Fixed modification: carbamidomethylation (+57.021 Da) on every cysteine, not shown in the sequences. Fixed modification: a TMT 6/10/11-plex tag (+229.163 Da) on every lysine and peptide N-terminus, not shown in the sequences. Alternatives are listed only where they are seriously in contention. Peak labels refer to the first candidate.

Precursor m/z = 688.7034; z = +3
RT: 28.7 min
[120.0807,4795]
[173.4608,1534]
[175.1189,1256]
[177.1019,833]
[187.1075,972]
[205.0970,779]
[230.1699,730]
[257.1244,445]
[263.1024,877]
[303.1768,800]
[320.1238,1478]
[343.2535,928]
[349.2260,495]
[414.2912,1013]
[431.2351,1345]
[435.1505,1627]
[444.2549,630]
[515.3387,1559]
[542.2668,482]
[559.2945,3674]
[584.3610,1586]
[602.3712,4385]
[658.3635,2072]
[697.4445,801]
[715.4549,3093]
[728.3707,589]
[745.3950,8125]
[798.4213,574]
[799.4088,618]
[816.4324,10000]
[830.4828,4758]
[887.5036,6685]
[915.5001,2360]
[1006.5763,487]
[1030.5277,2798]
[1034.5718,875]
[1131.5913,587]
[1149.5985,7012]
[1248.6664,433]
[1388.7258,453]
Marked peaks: 175.1189 y1 +R; 303.1768 y2 +Q; 431.2351 y3 +Q; 559.2945 y4 +Q; 658.3635 y5 +V; 745.3950 y6 +S; 816.4324 y7 +A; 915.5001 y8 +V; 1030.5277 y9 +D; 343.2535 b1 +I; 414.2912 b2 +A; 515.3387 b3 +T; 602.3712 b4 +S; 715.4549 b5 +L; 830.4828 b6 +D; 887.5036 b7 +G; 1034.5718 b8 +F; 1149.5985 b9 +D; 1248.6664 b10 +V; 542.2668 y4-NH3; 728.3707 y6-NH3; 798.4213 y7-H2O; 799.4088 y7-NH3; 584.3610 b4-H2O; 697.4445 b5-H2O; 1131.5913 b9-H2O; 1388.7258 b12-H2O; 1006.5763 a8; 177.1019 GF-CO internal; 187.1075 SV internal; 205.0970 GF internal; 257.1244 QQ internal; 263.1024 FD internal; 320.1238 DGF internal; 435.1505 DGFD internal; 120.0807 imm F; 230.1699 tag ion
First choice: IATSLDGFDVASVQQQR 99%
Elemental formula: C86[13C]4H147N24[15N]O30
Matched intensity: 97%
Cleavages seen: 16 of 16
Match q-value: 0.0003
Source protein: Perilipin-3 (PLIN3, O60664)
Position in protein: 214-230
Taxon: Homo sapiens
Residues the ladder does not order: none

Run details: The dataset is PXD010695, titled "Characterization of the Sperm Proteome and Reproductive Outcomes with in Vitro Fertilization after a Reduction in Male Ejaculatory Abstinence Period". Source organism: Homo sapiens. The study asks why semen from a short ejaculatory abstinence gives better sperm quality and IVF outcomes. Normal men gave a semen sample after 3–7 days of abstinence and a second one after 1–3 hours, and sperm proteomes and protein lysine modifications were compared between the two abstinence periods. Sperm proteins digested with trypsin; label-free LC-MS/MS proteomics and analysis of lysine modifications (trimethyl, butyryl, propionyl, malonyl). Experimental condition: material: sperm from semen; clinical group: normal. Proteolytic enzyme: trypsin. The spectra come from Orbitrap Fusion, and fragmentation was by HCD.